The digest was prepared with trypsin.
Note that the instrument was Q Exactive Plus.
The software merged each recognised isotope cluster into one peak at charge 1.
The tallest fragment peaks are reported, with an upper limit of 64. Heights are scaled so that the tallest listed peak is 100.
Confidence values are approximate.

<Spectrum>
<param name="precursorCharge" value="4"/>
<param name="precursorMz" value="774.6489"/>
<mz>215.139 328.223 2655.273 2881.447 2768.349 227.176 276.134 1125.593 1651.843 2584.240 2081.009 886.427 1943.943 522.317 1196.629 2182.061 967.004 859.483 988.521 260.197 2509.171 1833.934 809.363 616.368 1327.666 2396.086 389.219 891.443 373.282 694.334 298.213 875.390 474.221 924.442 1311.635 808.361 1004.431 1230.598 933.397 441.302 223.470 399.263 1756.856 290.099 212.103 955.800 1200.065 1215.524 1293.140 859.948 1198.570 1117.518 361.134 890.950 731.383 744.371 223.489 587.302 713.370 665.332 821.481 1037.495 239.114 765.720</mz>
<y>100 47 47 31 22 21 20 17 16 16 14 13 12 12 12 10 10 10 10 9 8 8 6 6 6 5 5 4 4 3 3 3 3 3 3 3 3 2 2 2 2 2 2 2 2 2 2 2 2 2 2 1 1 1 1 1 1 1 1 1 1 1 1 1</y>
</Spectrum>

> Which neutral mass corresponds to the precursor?
By the relation M = (m/z − 1.00728) × 4, M is 3094.566 Da.

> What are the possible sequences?
TILIASSDLTHYEPNIMAHEKDNELIK
Confidence: 99%

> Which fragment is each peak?
212.103 int(PN); 215.139 b2; 227.176 int(IL); 239.114 int(TH); 260.197 y2; 290.099 int(SSD); 298.213 int(LIA); 328.223 b3; 361.134 int(ASSD); 373.282 y3; 441.302 b4; 616.368 y5; 694.334 y17^3+; 731.383 y6; 765.720 y19^3+; 859.483 y7; 890.950 y15^2+; 988.521 y8; 1125.593 y9; 1196.629 y10; 1327.666 y11; 1651.843 y14; 1943.943 y16; 2081.009 y17; 2182.061 y18; 2584.240 y22; 2655.273 y23; 2768.349 y24; 2881.447 y25

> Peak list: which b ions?
b2, b3 and b4.